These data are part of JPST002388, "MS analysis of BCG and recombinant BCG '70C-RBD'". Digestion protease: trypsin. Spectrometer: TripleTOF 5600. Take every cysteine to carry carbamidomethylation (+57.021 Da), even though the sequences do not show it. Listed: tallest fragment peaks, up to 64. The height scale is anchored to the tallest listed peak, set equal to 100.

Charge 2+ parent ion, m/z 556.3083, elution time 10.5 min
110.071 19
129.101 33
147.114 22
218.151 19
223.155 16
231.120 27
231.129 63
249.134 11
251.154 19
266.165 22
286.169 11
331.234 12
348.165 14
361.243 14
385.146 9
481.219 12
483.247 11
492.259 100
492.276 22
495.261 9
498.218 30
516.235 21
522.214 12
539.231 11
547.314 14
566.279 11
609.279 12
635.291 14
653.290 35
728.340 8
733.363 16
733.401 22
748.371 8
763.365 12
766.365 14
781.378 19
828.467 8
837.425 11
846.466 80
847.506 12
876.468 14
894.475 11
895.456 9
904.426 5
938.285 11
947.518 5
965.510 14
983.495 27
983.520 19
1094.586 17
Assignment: KHLDDATIAK, probability 99%
Mods: none
Chemical formula: C48H82N14O16
Calculated monoisotopic mass: 1110.6033 Da
Error: -1.1 ppm
Bonds covered: 6 of 9
Neutral mass: 1110.602 Da
Residues the ladder does not order: D4-T7
Annotation:
Imm-H	110.071
y1-H2O	129.101
y1	147.114
y2	218.151
internal HL-CO	223.155
b2-NH3	249.134
internal HL	251.154
b2	266.165
y3	331.234
b9²⁺	483.247
y9²⁺	492.259
p-H2O²⁺	547.314
y7	733.363
b7-H2O	763.365
b7	781.378
y8	846.466
b8-H2O	876.468
b8	894.475
b9	965.510
y9	983.520